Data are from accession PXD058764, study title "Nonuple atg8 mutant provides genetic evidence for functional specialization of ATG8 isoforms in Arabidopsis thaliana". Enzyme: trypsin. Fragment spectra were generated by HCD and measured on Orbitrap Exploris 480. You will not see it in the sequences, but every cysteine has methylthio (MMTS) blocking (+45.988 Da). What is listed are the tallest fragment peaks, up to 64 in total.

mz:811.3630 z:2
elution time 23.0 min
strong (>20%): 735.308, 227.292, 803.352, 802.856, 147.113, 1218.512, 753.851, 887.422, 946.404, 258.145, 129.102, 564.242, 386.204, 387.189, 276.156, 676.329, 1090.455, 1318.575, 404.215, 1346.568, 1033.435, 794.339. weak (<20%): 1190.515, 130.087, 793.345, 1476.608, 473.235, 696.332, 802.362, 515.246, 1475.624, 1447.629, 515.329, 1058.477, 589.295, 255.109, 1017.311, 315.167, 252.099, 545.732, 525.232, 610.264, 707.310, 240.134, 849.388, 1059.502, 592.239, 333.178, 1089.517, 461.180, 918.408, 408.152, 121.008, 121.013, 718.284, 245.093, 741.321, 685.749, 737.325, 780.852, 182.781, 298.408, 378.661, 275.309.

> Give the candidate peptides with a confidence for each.
DRYEGNPNSGQQEK
Match confidence: 99%
Next best: none

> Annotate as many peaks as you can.
735.31 → b6
803.35 → p-NH3++ M+1
802.86 → p-NH3++
147.11 → y1
1218.51 → b11
753.85 → y13++
887.42 → y8
946.40 → b8
258.15 → y2-H2O
129.10 → y1-H2O
564.24 → b4
386.20 → y3-H2O
387.19 → y3-NH3
276.16 → y2
676.33 → y6
1090.46 → b10
1318.58 → a12
404.22 → y3
1346.57 → b12
1033.44 → b9
1190.52 → a11
130.09 → y1-NH3
802.36 → p-H2O++
515.25 → y4-NH3
1475.62 → b13
1447.63 → a13
1058.48 → y10
589.30 → y5
255.11 → b2-NH3
545.73 → b10++
707.31 → a6
918.41 → a8
718.28 → b6-NH3